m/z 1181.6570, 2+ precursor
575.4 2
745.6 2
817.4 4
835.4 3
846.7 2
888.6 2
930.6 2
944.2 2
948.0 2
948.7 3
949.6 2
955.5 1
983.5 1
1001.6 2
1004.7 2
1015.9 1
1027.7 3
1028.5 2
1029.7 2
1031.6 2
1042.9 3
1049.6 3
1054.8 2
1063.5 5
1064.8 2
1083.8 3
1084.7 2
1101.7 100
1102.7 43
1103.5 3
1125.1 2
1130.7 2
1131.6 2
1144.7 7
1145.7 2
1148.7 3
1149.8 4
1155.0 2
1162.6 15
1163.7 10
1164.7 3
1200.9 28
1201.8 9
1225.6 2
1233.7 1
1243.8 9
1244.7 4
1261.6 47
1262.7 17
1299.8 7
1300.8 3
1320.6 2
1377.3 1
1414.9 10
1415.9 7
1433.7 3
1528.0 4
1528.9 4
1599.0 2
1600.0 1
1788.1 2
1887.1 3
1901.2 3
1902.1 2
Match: IFITDSSALDVVPGTTGLITTIK (high)
Molecular formula: C107H180N24O35; Theoretical neutral mass: 2361.3043 Da; Precursor mass error: -2.1 ppm; Matched intensity: 82%; Neutral mass: 2361.299 Da
Fragment annotation:
575.4 2 y5+
745.6 2 y7+
817.4 4 b8-H2O+
835.4 3 b8+
846.7 2 y8+
888.6 2 n/a
930.6 2 n/a
944.2 2 n/a
948.0 2 n/a
948.7 3 b9+
949.6 2 b9+ 13C
955.5 1 n/a
983.5 1 n/a
1001.6 2 n/a
1004.7 2 y10+
1015.9 1 n/a
1027.7 3 n/a
1028.5 2 n/a
1029.7 2 n/a
1031.6 2 n/a
1042.9 3 n/a
1049.6 3 n/a
1054.8 2 n/a
1063.5 5 b10+
1064.8 2 n/a
1083.8 3 y11-H2O+
1084.7 2 n/a
1101.7 100 y11+
1102.7 43 y11+ 13C
1103.5 3 n/a
1125.1 2 n/a
1130.7 2 n/a
1131.6 2 n/a
1144.7 7 b11-H2O+
1145.7 2 b11-H2O+ 13C
1148.7 3 n/a
1149.8 4 n/a
1155.0 2 n/a
1162.6 15 b11+
1163.7 10 b11+ 13C
1164.7 3 n/a
1200.9 28 y12+
1201.8 9 y12+ 13C
1225.6 2 n/a
1233.7 1 n/a
1243.8 9 b12-H2O+
1244.7 4 b12-H2O+ 13C
1261.6 47 b12+
1262.7 17 b12+ 13C
1299.8 7 y13+
1300.8 3 y13+ 13C
1320.6 2 n/a
1377.3 1 n/a
1414.9 10 y14+
1415.9 7 n/a
1433.7 3 n/a
1528.0 4 y15+
1528.9 4 y15+ 13C
1599.0 2 n/a
1600.0 1 n/a
1788.1 2 n/a
1887.1 3 n/a
1901.2 3 b19+
1902.1 2 b19+ 13C

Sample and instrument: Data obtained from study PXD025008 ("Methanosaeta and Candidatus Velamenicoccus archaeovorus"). Sample conditions: run type: fraction series; organism: Methanosaeta and Candidatus Velamenicoccus archaeovorus (enrichment culture); material: cells; medium: methanogenic medium with limonene as carbon source; fraction: gel slice 10. The proteins were cleaved with trypsin. Run on LTQ Orbitrap Velos, fragmented with CID. Fragment tolerance: 0.5 m/z.